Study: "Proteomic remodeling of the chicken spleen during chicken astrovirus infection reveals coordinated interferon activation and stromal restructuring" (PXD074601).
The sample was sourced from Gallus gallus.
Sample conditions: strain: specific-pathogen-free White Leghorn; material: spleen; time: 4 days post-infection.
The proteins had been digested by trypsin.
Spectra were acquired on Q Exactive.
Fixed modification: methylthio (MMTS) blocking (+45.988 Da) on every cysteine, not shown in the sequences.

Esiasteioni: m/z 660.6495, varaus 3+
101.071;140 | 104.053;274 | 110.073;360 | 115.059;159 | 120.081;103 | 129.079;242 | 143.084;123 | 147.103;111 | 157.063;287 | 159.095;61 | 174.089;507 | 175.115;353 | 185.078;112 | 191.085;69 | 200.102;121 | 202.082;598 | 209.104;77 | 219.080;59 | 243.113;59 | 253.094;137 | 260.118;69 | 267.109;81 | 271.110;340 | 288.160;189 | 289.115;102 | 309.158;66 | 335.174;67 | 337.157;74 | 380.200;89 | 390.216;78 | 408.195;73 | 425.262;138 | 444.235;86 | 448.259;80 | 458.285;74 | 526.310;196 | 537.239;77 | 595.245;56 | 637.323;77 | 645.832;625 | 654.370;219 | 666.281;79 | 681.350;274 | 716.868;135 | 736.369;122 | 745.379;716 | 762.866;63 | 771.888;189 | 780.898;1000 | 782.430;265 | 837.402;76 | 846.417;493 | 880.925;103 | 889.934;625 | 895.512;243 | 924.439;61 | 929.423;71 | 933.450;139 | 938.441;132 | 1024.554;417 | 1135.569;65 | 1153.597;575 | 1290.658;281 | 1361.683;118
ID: NSSMAGAAHEELQQTHIR (99%)
Mods: none
Chemical formula: C80H130N28O29S
Calculated monoisotopic mass: 1978.9279 Da
Mass error: -0.6 ppm
Share of listed intensity explained: 73%
Bonds covered: 15 of 17
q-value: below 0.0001
Source protein: Lamin-A (LMNA, P13648)
Protein positions: 280-297
Organism: Gallus gallus
Neutral mass: 1978.927 Da
Annotated peaks:
101.071;140 "imm(Q)" | 104.053;274 "imm(M)" | 110.073;360 "imm(H)" | 115.059;159 "?" | 120.081;103 "?" | 129.079;242 "?" | 143.084;123 "?" | 147.103;111 "?" | 157.063;287 "?" | 159.095;61 "?" | 174.089;507 "a2" | 175.115;353 "?" | 185.078;112 "?" | 191.085;69 "internal SM-CO" | 200.102;121 "internal AGA" | 202.082;598 "b2" | 209.104;77 "internal AH" | 219.080;59 "internal SM" | 243.113;59 "?" | 253.094;137 "?" | 260.118;69 "?" | 267.109;81 "internal HE" | 271.110;340 "?" | 288.160;189 "?" | 289.115;102 "b3" | 309.158;66 "?" | 335.174;67 "?" | 337.157;74 "?" | 380.200;89 "?" | 390.216;78 "?" | 408.195;73 "?" | 425.262;138 "y3" | 444.235;86 "?" | 448.259;80 "y7^2+" | 458.285;74 "?" | 526.310;196 "y4" | 537.239;77 "?" | 595.245;56 "?" | 637.323;77 "y10-NH3^2+" | 645.832;625 "y10^2+" | 654.370;219 "y5" | 666.281;79 "?" | 681.350;274 "y11^2+" | 716.868;135 "y12^2+" | 736.369;122 "y13-H2O^2+" | 745.379;716 "y13^2+" | 762.866;63 "?" | 771.888;189 "y14-H2O^2+" | 780.898;1000 "y14^2+" | 782.430;265 "y6" | 837.402;76 "?" | 846.417;493 "y15^2+" | 880.925;103 "y16-H2O^2+" | 889.934;625 "y16^2+" | 895.512;243 "y7" | 924.439;61 "y17-H2O^2+" | 929.423;71 "?" | 933.450;139 "y17^2+" | 938.441;132 "?" | 1024.554;417 "y8" | 1135.569;65 "?" | 1153.597;575 "y9" | 1290.658;281 "y10" | 1361.683;118 "y11"